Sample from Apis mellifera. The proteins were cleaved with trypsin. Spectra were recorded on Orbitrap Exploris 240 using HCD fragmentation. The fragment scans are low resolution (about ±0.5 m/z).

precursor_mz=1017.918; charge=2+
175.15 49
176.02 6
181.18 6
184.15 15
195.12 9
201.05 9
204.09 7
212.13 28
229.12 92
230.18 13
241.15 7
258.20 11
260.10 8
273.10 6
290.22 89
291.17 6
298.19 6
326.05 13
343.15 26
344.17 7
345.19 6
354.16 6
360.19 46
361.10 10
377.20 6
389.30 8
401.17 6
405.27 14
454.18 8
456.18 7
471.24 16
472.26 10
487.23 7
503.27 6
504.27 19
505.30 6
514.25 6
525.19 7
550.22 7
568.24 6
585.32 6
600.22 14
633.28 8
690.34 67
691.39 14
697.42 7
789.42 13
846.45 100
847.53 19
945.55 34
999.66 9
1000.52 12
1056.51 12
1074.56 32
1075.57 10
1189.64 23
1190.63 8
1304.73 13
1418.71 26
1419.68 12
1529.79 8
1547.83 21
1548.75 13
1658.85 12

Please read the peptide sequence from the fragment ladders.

The neutral mass calculated from the precursor m/z 1017.918 and charge 2+ is 2033.821 Da.

y-ion series, C-terminus onward, starting at 19.018 (water plus a proton):
y1 175.15: +156.13 = R
y2 290.22: +115.07 = D
y3 405.27: +115.05 = D
y4 504.27: +99.00 = V
y5 633.28: +129.01 = E
y6 690.34: +57.06 = G
y7 789.42: +99.08 = V
y8 846.45: +57.03 = G
y9 945.55: +99.10 = V
y10 1074.56: +129.01 = E
y11 1189.64: +115.08 = D
y12 1304.73: +115.09 = D
y13 1418.71: +113.98 = N
y14 1547.83: +129.12 = E
Remaining mass between the last y ion and MH+: 487.00 = a gap of unknown composition

The b series is read from the N-terminus and starts from a proton (1.007):
b2 229.12: +228.11 = possibly D + L/I, or E + V, or M + P, or N + N
b3 360.19: +131.07 = M

Across the two ladders, b 360.19 to the complement of y 1547.83: 127.82 = K/Q

Sequence with mass gaps: <228.11>M(K/Q)ENDDEVGVGEVDDR.

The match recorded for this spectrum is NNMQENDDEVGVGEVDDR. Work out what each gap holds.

- NN: calculated 228.086, observed 228.11
Calculated mass 2033.823 Da; observed 2033.821 Da.

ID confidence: firm
Peak labels:
* 846.45 = y8
* 229.12 = b2
* 290.22 = y2
* 690.34 = y6
* 175.15 = y1
* 360.19 = b3
* 945.55 = y9
* 1074.56 = y10
* 212.13 = b2-NH3
* 1418.71 = y13
* 343.15 = b3-NH3
* 1189.64 = y11
* 1547.83 = y14
* 504.27 = y4
* 847.53 = y8 isotope
* 471.24 = b4-NH3
* 405.27 = y3
* 691.39 = y6 isotope
* 600.22 = b5-NH3
* 789.42 = y7
* 1304.73 = y12
* 1548.75 = y14 isotope
* 1056.51 = y10-H2O
* 1658.85 = y15-NH3
* 1419.68 = y13 isotope
* 1075.57 = y10 isotope
* 361.10 = b3 isotope
* 201.05 = a2
* 1529.79 = y14-H2O
* 1190.63 = y11 isotope
* 633.28 = y5
* 487.23 = y4-NH3
* 273.10 = y2-NH3
* 505.30 = y4 isotope